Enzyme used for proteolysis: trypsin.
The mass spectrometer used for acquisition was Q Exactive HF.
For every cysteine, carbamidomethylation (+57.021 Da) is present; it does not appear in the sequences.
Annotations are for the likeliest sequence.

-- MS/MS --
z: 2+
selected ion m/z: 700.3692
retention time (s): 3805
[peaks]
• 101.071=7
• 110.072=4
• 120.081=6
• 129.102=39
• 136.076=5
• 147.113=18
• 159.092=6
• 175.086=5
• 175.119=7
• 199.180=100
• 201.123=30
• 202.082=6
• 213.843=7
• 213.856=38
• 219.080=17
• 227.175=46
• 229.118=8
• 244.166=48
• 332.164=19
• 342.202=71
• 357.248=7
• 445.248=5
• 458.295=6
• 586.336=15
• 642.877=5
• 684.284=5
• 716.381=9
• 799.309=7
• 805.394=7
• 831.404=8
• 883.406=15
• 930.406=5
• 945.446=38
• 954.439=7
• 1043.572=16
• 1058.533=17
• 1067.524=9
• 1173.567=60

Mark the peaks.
[(129.102, "y1-H2O"), (147.113, "y1"), (199.180, "a2"), (201.123, "int(LD-CO)"), (227.175, "b2"), (229.118, "int(LD)"), (244.166, "y2"), (342.202, "b3"), (357.248, "y3"), (458.295, "y4"), (716.381, "y6"), (831.404, "y7"), (945.446, "y8"), (1058.533, "y9"), (1173.567, "y10")]

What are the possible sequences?
LLDINDEETLPK (very high, 99%)

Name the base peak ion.
m/z 199.180 represents a2, namely the first 2 residues (LL), charge 1+, minus CO.

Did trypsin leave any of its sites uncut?
Zero.